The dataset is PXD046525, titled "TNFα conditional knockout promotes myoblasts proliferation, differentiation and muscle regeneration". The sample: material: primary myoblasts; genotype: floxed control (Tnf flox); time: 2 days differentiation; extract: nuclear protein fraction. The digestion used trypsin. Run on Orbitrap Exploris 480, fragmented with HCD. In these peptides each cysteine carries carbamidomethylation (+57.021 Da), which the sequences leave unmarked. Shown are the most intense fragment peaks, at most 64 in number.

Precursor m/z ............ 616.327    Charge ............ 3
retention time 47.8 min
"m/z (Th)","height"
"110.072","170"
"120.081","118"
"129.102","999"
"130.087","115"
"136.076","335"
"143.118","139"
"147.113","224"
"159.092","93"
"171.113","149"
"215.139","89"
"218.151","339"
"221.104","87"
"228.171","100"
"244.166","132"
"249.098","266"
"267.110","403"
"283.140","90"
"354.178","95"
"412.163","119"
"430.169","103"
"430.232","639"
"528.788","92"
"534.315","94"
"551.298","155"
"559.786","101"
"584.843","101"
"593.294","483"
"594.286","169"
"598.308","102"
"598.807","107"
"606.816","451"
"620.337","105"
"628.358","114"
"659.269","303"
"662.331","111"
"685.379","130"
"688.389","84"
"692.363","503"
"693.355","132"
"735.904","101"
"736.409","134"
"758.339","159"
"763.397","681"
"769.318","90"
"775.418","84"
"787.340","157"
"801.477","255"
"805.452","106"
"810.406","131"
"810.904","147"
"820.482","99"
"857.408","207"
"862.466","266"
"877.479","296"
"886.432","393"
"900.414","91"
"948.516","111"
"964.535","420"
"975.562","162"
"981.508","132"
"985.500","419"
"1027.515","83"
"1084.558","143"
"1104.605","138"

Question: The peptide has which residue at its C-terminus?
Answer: Lysine, symbol K.

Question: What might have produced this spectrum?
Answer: VKPPEGYDVVAVYPN(+0.98)AK
Assignment confidence: 98%

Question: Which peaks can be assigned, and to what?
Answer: 129.10 is y1-H2O; 130.09 is y1-NH3; 136.08 is immonium Y; 147.11 is y1; 218.15 is y2; 228.17 is b2; 430.23 is y4; 593.29 is y5; 659.27 is int(PPEGYD); 692.36 is y6; 763.40 is y7; 810.41 is y15²⁺; 810.90 is y15²⁺+i; 862.47 is y8; 886.43 is b8; 985.50 is b9; 1084.56 is b10

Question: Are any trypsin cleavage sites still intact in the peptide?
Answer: The peptide contains none.

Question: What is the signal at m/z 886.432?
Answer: The ion b8 accounts for m/z 886.432: the first 8 residues (VKPPEGYD), charge 1+.

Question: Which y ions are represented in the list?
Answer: y1, y2, y4, y5, y6, y7, y8 and y15.

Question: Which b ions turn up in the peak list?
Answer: b2, b8, b9 and b10.